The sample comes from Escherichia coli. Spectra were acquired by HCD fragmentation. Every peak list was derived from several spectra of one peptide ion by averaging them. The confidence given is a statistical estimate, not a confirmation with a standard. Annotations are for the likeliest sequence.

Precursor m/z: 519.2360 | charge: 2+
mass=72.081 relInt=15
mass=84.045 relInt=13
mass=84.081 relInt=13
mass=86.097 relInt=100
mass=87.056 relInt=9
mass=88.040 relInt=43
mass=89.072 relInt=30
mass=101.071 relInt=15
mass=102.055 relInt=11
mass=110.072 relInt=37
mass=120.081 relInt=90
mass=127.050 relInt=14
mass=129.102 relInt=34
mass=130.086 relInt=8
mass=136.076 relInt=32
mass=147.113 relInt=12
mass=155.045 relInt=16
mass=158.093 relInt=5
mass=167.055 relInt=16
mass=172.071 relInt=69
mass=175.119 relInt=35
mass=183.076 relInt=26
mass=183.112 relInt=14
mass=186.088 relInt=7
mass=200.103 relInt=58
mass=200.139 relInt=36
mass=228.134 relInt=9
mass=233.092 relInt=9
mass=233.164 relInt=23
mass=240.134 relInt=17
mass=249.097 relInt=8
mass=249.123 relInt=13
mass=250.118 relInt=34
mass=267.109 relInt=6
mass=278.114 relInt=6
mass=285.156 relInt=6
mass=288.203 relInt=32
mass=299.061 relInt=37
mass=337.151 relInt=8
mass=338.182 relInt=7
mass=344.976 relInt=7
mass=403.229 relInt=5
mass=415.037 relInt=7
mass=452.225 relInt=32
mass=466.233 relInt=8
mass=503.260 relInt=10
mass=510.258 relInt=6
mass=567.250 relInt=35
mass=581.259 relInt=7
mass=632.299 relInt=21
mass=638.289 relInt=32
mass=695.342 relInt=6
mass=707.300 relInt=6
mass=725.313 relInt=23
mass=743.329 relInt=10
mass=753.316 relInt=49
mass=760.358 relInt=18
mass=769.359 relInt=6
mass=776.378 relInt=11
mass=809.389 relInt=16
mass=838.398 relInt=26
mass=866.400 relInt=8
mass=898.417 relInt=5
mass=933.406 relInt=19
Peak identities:
86.097	Imm-L/I
88.040	Imm-D
175.119	y1
250.118	a2
136.076	Imm-Y
288.203	y2
632.299	y5
760.358	y6
101.071	Imm-Q
84.045	Imm-Q-NH3
743.329	y6-NH3
87.056	a1
278.114	b2
158.093	y1-NH3
403.229	y3
Potential peptides:
1. NYQNDDLR (prob. 99%)
Molecular formula: C42H64N14O17 | Matched intensity: 28% | Backbone bonds with an ion: 5 of 7 | Protein: Phospho-2-dehydro-3-deoxyheptonate aldolase, Phe-sensitive (aroG, P0AB91) | Residues: 2-9 | Species: Escherichia coli | Order not fixed by the main ion series: N1-Y2, N4-D5